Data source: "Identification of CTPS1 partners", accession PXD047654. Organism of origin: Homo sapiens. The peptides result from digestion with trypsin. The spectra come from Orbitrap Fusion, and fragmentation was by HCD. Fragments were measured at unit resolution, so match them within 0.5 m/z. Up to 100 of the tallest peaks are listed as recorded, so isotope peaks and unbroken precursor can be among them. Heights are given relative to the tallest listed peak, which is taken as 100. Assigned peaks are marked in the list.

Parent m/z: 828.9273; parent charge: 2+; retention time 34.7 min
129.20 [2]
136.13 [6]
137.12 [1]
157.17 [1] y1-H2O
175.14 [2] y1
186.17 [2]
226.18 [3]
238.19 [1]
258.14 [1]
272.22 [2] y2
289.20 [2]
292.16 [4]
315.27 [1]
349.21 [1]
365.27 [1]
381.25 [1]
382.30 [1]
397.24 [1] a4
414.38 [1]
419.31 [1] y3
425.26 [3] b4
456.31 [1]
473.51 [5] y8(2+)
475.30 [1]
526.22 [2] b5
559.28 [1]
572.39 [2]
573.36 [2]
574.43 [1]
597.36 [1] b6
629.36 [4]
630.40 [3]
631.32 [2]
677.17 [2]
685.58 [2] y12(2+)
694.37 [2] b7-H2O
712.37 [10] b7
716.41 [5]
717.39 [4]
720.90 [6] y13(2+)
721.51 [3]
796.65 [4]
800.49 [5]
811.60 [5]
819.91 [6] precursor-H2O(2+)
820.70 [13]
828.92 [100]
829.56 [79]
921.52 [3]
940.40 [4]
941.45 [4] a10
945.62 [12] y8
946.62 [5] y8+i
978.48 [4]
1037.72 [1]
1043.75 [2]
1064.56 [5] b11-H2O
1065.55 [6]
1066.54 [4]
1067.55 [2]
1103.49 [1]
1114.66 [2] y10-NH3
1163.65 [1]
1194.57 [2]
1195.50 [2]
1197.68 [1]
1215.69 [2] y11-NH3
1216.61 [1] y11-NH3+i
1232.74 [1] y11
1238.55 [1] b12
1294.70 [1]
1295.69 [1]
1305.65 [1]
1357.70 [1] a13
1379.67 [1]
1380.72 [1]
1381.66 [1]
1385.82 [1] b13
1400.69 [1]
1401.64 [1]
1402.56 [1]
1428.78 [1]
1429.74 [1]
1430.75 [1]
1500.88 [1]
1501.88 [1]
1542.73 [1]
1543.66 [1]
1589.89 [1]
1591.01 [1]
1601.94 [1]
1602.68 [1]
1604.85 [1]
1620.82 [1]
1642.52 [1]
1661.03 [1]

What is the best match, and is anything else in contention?
SEAHTADGISIRFPR (confident)